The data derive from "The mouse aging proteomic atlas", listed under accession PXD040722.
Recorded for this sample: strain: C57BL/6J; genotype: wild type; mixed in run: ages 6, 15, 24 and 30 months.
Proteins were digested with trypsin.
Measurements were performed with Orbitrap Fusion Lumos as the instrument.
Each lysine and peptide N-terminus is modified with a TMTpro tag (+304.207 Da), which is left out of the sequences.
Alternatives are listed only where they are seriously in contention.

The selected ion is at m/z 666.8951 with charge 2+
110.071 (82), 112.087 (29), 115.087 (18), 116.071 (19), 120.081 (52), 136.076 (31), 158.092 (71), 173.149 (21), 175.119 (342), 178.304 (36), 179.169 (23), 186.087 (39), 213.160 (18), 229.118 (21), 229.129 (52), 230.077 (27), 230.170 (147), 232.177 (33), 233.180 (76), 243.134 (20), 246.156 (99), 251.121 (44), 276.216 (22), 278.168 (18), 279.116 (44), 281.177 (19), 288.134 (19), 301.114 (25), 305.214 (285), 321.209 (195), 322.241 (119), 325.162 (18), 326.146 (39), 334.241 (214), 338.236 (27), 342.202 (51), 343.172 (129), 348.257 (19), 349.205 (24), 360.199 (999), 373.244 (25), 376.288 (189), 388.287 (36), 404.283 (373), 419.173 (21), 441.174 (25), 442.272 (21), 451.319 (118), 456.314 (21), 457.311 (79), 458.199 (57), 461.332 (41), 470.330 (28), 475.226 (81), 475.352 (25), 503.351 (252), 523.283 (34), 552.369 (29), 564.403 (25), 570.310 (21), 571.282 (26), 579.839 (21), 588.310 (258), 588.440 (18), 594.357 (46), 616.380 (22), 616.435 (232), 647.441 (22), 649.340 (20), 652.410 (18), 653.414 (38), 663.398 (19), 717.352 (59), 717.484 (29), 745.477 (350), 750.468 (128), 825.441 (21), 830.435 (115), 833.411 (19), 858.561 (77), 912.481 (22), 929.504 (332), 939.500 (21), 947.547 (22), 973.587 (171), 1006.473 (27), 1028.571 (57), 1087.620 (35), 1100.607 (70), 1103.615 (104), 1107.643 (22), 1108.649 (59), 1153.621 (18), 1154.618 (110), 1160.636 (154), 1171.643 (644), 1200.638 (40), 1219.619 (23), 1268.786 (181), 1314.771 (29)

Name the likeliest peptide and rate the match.
VVLEIDNAR [99%]

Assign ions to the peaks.
112.09  imm(R-NH3)
158.09  y1-NH3
175.12  y1
186.09  internal-NA
213.16  internal-VL
229.12  internal-ID
229.13  y2-NH3
230.08  internal-DN
243.13  internal-LE
246.16  y2
301.11  internal-DNA
305.21  intact tag
342.20  internal-VLE
343.17  y3-NH3
360.20  y3
376.29  a1
404.28  b1
458.20  y4-NH3
475.23  y4
475.35  a2
503.35  b2
571.28  y5-NH3
588.31  y5
588.44  a3
616.44  b3
717.35  y6
717.48  a4
745.48  b4
830.44  y7
858.56  b5
912.48  y8-NH3
929.50  y8
973.59  b6

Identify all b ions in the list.
b1, b2, b3, b4, b5 and b6.